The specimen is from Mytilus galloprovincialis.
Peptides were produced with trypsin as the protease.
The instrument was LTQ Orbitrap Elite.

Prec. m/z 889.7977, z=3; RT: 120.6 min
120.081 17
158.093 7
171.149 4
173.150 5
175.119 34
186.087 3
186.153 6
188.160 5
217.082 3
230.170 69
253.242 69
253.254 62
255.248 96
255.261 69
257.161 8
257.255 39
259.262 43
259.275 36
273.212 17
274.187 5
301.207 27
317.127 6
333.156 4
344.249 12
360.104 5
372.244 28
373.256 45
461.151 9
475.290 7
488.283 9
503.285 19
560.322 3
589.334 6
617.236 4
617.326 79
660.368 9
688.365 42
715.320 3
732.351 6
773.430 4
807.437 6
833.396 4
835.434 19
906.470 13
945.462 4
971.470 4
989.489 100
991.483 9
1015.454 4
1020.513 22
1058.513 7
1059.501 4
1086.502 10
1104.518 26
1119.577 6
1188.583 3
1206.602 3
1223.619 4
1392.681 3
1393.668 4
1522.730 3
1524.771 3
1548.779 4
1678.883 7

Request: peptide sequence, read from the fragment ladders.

For the precursor at m/z 889.7977 in charge state 3+, the neutral mass is 2666.371 Da.

y series, C-terminal end first, starting from the mass of water plus a proton (19.018):
y1 175.119: +156.101 = R
y2 274.187: +99.068 = V
y3 373.256: +99.069 = V
y4 488.283: +115.027 = D
y6 732.351: +244.068 = a gap that fits D + E (order open)
y7 833.396: +101.045 = T
y? 989.489: +156.093 = a gap that fits R, or G + V (order open)
y? 1104.518: +115.029 = maybe D
How far from the last y ion to MH+? 1562.86 = an unread stretch

b series, read from the N-terminus, beginning at a proton (1.007):
b1 301.207: +300.200 = A with the terminal +229.16
b2 372.244: +71.037 = A
b3 503.285: +131.041 = M
b4 617.326: +114.041 = N
b5 688.365: +71.039 = A
b6 835.434: +147.069 = F
b7 906.470: +71.036 = A
b8 1020.513: +114.043 = N
b9 1119.577: +99.064 = V
b? 1678.883: +559.306 = an unread stretch

Between the cleavages of b 1119.577 and y 1104.518, by the precursor mass: 444.29 = a gap that fits K(+229.16) + S (order open)

Partial sequence: (tmt)-AAMNAFANV(444.29 Da)(115.029 Da)(156.093 Da)T(244.068 Da)DVVR.

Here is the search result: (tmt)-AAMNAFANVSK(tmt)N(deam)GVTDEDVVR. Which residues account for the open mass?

The gap of 444.29 is SK(tmt), calculated 444.290.
The gap of 115.029 is N(deam), calculated 115.027.
The gap of 156.093 is GV, calculated 156.090.
The gap of 244.068 is DE, calculated 244.070.
Its calculated mass is 2666.374 Da, and the precursor gives 2666.371.

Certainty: 0.99
Peak labels:
120.081 → imm. F
158.093 → y1-NH3
175.119 → y1
186.087 → internal NA
217.082 → internal TD
230.170 → intact tag
257.161 → y2-NH3
273.212 → a1
274.187 → y2
301.207 → b1
317.127 → internal AMN
333.156 → internal NAF
344.249 → a2
360.104 → internal DED
372.244 → b2
373.256 → y3
461.151 → internal TDED
475.290 → a3
488.283 → y4
503.285 → b3
560.322 → internal SK(tmt)N(deam)
589.334 → a4
617.326 → b4
660.368 → a5
688.365 → b5
715.320 → y6-NH3
732.351 → y6
773.430 → b11-H2O++
807.437 → a6
833.396 → y7
835.434 → b6
906.470 → b7
971.470 → y9-H2O
989.489 → y9
1020.513 → b8
1086.502 → y10-H2O
1104.518 → y10
1119.577 → b9
1678.883 → b12